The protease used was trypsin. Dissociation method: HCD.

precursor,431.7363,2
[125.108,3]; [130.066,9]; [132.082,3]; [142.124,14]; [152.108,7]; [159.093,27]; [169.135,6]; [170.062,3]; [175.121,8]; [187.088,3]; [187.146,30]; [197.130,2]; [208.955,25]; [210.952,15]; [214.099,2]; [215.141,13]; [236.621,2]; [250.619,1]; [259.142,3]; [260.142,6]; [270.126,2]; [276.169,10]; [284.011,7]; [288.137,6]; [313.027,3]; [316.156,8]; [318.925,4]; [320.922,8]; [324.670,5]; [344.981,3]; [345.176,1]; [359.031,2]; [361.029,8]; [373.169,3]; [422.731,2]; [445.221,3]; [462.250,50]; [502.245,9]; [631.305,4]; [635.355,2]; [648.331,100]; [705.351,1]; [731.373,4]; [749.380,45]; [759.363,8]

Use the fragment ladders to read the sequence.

Precursor m/z 431.7363 at 2+ works out to 861.458 Da neutral mass.

The y ions, taken from the C-terminus, build up from water plus a proton (19.018):
y1 175.121: +156.103 = R
y2 276.169: +101.048 = T
y3 462.250: +186.081 = W
y4 648.331: +186.081 = W
y5 749.380: +101.049 = T
How far from the last y ion to MH+? 113.09 = L/I

Sequence matched: LTWWTR (theoretical mass 861.450 Da). The mass differences alone cannot distinguish L from I.

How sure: 99%
Matched peaks: 159.093 -> W immonium | 175.121 -> y1 | 187.146 -> a2 | 197.130 -> b2-H2O | 215.141 -> b2 | 259.142 -> y2-NH3 | 260.142 -> int TW-CO | 270.126 -> int TW-H2O | 276.169 -> y2 | 288.137 -> int TW | 316.156 -> y4-NH3^2 | 324.670 -> y4^2 | 345.176 -> int WW-CO | 373.169 -> int WW | 422.731 -> parent-H2O^2 | 445.221 -> y3-NH3 | 462.250 -> y3 | 631.305 -> y4-NH3 | 648.331 -> y4 | 731.373 -> y5-H2O | 749.380 -> y5